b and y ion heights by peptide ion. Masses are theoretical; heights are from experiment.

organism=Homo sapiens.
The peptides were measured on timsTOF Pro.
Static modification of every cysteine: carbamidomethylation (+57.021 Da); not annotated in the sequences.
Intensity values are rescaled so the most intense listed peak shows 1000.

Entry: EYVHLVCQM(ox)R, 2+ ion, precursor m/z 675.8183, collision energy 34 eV
293.11 <240> <b2+>
450.21 <228> <y3+>
529.24 <204> <b4+>
610.24 <1000> <y4+>
642.32 <653> <b5+>
709.31 <539> <y5+>
741.39 <401> <b6+>
822.40 <305> <y6+>
901.42 <60> <b7+>
959.45 <204> <y7+>

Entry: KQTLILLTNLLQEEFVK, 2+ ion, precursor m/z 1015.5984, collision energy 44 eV
257.16 <540> <b2+>
358.21 <492> <b3+>
393.25 <635> <y3+>
471.29 <793> <b4+>
522.29 <1000> <y4+>
584.38 <714> <b5+>
697.46 <873> <b6+>
779.39 <651> <y6+>
1005.56 <206> <y8+>
1025.64 <619> <b9+>
1220.65 <619> <y10+>
1333.74 <397> <y11+>
1672.99 <365> <y14+>

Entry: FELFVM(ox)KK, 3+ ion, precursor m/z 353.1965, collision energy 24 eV
275.21 <355> <y2+>
277.12 <869> <b2+>
390.20 <724> <b3+>
422.24 <1000> <y3+>
521.31 <631> <y4+>
636.34 <737> <b5+>
668.38 <855> <y5+>